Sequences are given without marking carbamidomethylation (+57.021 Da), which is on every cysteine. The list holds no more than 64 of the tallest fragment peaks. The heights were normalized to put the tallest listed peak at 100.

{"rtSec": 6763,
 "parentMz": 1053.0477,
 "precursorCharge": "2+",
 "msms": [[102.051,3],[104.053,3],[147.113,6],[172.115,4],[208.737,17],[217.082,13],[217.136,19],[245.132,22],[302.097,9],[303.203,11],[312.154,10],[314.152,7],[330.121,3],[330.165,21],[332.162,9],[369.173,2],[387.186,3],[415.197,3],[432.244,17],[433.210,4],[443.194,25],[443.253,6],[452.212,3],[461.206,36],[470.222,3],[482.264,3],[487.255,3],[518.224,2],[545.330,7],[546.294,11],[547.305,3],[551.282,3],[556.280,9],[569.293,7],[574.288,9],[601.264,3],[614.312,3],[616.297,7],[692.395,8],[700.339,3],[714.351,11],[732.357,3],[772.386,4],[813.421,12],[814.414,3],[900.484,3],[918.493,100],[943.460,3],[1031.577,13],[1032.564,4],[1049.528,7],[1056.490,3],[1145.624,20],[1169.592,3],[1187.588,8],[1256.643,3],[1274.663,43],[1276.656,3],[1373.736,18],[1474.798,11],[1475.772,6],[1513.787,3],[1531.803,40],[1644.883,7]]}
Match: MLSEIGTVENIPEFIEGVK
Probability correct: 0.99
Elemental formula: C94H153N21O31S | Monoisotopic mass: 2104.0762 Da | Error: +2.2 ppm | Explained intensity: 83% | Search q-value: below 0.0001 | Stretches of unproven order: M1-L2, G6-T7, P12-E13, G17-V18
Fragment assignments:
y8: 918.493
y11: 1274.663
y14: 1531.803
b4: 461.206
b4-H2O: 443.194
b2: 245.132
internal LSE: 330.165
y10: 1145.624
a2: 217.136
y12: 1373.736
y4: 432.244
y9: 1031.577
internal SE: 217.082
b8-H2O: 813.421
y3: 303.203
a5: 546.294
b7-H2O: 714.351
internal LSE-H2O: 312.154
b3: 332.162
b5: 574.288
b5-H2O: 556.280
b11: 1187.588
y6: 692.395
y5: 545.330
b3-H2O: 314.152
y15: 1644.883
internal PEFIE: 616.297
y1: 147.113
internal LSEI: 443.253
a4: 433.210
b10-H2O: 1056.490
y11-H2O: 1256.643
y8-H2O: 900.484
b7: 732.357
internal SEIG: 387.186
internal IPEF: 487.255
M immonium: 104.053
b11-H2O: 1169.592
y14-H2O: 1513.787

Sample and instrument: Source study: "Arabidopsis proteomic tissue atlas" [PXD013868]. The sample originates from Arabidopsis thaliana. Experimental condition: strain: Columbia-0; genotype: wild type. Cleaved with trypsin. Note that the data were acquired on Q Exactive HF with HCD fragmentation.